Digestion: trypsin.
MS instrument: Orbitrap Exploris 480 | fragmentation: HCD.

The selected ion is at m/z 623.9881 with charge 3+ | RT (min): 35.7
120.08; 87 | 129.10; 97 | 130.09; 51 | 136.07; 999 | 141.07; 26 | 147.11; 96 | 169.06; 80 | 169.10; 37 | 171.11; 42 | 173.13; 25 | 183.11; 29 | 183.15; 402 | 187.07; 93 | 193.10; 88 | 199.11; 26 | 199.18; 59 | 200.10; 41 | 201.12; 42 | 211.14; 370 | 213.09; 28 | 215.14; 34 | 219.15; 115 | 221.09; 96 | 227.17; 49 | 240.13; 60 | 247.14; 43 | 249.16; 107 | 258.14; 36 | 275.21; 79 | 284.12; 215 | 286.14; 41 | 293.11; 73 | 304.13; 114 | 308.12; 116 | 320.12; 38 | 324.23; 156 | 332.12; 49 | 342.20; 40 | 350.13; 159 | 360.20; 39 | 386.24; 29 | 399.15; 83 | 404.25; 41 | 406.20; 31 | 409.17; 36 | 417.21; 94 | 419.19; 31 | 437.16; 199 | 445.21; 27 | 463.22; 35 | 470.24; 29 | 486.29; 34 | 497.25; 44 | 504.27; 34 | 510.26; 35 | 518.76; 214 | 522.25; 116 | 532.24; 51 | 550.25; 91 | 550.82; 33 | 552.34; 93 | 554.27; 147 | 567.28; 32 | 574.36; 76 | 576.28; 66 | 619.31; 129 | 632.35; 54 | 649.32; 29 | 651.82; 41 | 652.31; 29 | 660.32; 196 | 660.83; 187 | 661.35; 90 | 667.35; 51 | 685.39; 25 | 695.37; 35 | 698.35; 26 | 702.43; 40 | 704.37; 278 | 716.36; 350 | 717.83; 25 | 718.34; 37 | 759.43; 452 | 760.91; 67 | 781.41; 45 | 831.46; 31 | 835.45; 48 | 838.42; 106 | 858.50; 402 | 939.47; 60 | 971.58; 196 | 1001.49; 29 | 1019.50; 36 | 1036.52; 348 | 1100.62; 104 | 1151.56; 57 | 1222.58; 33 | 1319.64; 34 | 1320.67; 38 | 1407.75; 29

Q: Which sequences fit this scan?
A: EGYISGYEIVGQGIEKK (99%)

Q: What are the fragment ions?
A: 129.10 y1-H2O+, 130.09 y1-NH3+, 136.07 Imm-Y, 147.11 y1+, 169.06 b2-H2O+, 187.07 b2+, 240.13 internal ISG-H2O, 258.14 internal ISG, 275.21 y2+, 308.12 internal SGY, 332.12 b3-H2O+, 342.20 internal EIV, 350.13 b3+, 386.24 y3-H2O+, 404.25 y3+, 406.20 internal YEI, 437.16 internal SGYE, 445.21 b4-H2O+, 463.22 b4+, 486.29 y9++, 532.24 b5-H2O+, 550.25 b5+, 550.82 y10++, 574.36 y5+, 632.35 y11++, 685.39 y6-NH3+, 695.37 y13-H2O++, 704.37 y13++, 759.43 y7+, 760.91 y14++, 858.50 y8+, 971.58 y9+, 1100.62 y10+, 1407.75 y13+
Probable co-eluting peptide: VFDGIPPPYDK (2+), giving 247.14 b2+, 522.25 y4+, 619.31 y5+, 716.36 y6+, 1001.49 y9+